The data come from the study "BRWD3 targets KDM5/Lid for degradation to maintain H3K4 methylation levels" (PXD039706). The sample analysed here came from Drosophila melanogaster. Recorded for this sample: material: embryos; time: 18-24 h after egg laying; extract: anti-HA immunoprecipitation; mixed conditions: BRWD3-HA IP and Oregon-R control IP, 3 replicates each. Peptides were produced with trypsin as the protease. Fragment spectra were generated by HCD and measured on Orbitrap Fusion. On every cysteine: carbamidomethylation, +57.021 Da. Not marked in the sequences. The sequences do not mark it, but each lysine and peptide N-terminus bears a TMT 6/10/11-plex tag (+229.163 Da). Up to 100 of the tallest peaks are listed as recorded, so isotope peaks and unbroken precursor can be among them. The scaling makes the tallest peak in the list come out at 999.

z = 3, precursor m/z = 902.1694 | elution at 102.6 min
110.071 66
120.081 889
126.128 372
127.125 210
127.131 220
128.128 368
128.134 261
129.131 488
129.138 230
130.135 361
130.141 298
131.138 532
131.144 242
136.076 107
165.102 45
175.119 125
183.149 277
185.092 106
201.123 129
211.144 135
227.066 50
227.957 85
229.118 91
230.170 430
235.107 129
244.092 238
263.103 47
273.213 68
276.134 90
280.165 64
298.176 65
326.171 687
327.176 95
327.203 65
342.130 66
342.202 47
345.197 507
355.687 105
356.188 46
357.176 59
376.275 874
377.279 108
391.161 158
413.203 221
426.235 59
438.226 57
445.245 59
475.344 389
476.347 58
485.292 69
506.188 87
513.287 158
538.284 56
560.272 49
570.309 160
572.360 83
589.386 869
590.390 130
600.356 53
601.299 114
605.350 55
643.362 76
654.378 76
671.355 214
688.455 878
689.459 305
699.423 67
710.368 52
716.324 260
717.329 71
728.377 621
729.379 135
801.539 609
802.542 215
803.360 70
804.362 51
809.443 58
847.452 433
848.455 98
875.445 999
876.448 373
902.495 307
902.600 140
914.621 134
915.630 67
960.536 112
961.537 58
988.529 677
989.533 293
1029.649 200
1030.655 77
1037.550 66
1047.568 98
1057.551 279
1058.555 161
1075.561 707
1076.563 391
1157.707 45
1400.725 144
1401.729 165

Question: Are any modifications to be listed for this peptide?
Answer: No modification to report.

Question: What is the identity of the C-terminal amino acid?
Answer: K, lysine.

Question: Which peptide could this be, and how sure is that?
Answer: DPAGTGFISPLDFQDIIVNVK, probability 0.99

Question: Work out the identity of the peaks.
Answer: 376.275: y1, 475.344: y2, 589.386: y3, 688.455: y4, 801.539: y5, 914.621: y6, 1029.649: y7, 1157.707: y8, 345.197: b1, 513.287: b3, 570.309: b4, 671.355: b5, 728.377: b6, 875.445: b7, 988.529: b8, 1075.561: b9, 1400.725: b12, 572.360: y3-17, 710.368: b6-18, 1057.551: b9-18, 485.292: a3, 643.362: a5, 847.452: a7, 960.536: a8, 1047.568: a9, 183.149: int(PL-28), 185.092: int(SP), 201.123: int(IS), 211.144: int(PL), 229.118: int(LD), 235.107: int(DF-28), 244.092: int(QD), 263.103: int(DF), 276.134: int(FQ), 280.165: int(ISP-18), 298.176: int(ISP), 326.171: int(PLD), 327.203: int(IVN), 342.202: int(DII), 357.176: int(QDI), 391.161: int(DFQ), 413.203: int(SPLD), 445.245: int(FISP), 506.188: int(DFQD), 601.299: int(PLDFQ), 716.324: int(PLDFQD), 120.081: imm. F, 230.170: intact tag, 126.128: reporter, 127.125: reporter, 127.131: reporter, 128.128: reporter, 128.134: reporter, 129.131: reporter, 129.138: reporter, 130.135: reporter, 130.141: reporter, 131.138: reporter, 131.144: reporter, 327.176: int(PLD) M+1, 377.279: y1 M+1, 476.347: y2 M+1, 590.390: y3 M+1, 689.459: y4 M+1, 717.329: int(PLDFQD) M+1, 729.379: b6 M+1, 802.542: y5 M+1, 848.455: a7 M+1, 876.448: b7 M+1, 915.630: y6 M+1, 961.537: a8 M+1, 989.533: b8 M+1, 1030.655: y7 M+1, 1058.555: b9-18 M+1, 1076.563: b9 M+1, 1401.729: b12 M+1

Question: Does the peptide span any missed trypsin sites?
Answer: No.